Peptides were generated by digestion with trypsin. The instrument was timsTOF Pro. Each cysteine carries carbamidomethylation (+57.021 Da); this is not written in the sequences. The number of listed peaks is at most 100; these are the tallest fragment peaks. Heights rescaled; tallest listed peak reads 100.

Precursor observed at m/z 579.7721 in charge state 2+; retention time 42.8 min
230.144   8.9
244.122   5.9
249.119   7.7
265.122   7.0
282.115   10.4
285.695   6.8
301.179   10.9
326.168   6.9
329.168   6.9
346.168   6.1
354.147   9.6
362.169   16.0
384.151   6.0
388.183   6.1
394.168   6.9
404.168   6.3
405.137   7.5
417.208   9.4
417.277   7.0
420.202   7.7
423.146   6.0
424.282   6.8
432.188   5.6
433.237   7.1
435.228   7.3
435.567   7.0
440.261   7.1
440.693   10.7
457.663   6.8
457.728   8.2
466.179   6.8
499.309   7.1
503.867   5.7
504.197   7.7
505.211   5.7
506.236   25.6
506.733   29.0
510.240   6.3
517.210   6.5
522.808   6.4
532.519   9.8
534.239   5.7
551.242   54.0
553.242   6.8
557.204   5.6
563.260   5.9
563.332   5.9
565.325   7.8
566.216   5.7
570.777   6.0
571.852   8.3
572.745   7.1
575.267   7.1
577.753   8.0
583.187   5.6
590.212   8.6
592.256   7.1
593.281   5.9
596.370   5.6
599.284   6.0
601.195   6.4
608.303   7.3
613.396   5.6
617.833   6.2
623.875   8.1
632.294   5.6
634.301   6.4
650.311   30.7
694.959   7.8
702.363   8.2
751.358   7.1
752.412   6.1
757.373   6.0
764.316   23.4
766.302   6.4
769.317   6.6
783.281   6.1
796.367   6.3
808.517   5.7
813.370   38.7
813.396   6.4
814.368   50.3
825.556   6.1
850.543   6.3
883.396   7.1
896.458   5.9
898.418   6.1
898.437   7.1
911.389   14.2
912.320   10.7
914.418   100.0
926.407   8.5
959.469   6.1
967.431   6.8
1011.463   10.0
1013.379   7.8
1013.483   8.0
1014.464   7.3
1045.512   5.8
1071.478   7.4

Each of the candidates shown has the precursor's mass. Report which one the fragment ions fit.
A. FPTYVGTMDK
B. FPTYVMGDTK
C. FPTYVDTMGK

Answer: B

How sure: confident
Annotated peaks: 230.14 = y2-18, 346.17 = b3, 362.17 = int PTY, 405.14 = int MGDT, 420.20 = y4, 506.24 = y9^2, 506.73 = y9^2 13C, 551.24 = y5, 570.78 = precursor-18^2, 608.30 = b5, 632.29 = y6-18, 650.31 = y6, 796.37 = b7, 813.37 = y7, 883.40 = a8, 911.39 = b8, 914.42 = y8, 1011.46 = y9